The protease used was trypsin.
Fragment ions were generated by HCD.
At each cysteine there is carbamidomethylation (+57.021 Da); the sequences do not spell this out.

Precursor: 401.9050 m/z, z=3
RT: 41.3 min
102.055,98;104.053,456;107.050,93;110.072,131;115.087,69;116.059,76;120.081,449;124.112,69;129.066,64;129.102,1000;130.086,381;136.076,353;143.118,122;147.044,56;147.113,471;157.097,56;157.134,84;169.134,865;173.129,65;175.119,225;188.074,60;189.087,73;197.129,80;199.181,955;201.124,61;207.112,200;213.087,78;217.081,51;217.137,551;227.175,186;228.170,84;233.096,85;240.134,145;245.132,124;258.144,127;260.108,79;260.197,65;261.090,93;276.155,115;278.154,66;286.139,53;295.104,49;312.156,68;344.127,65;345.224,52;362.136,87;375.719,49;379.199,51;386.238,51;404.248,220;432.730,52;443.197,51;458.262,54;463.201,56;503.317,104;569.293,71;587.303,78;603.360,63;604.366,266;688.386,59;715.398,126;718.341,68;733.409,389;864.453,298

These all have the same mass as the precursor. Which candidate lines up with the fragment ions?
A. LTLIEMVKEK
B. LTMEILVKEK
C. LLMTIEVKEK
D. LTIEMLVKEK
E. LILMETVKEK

Choice E, LILMETVKEK. A count of matched b and y ions gives 4 for A, 4 for B, 5 for C, 4 for D and 9 for E.

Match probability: 0.99
Fragment matches: 102.055 is imm(E), 104.053 is imm(M), 129.102 is y1-H2O+, 130.086 is y1-NH3+, 147.113 is y1+, 199.181 is a2+, 227.175 is b2+, 258.144 is y2-H2O+, 276.155 is y2+, 344.127 is internal MET-H2O, 362.136 is internal MET, 386.238 is y3-H2O+, 404.248 is y3+, 432.730 is y7++, 458.262 is internal ETVK, 503.317 is y4+, 604.366 is y5+, 715.398 is y6-H2O+, 733.409 is y6+, 864.453 is y7+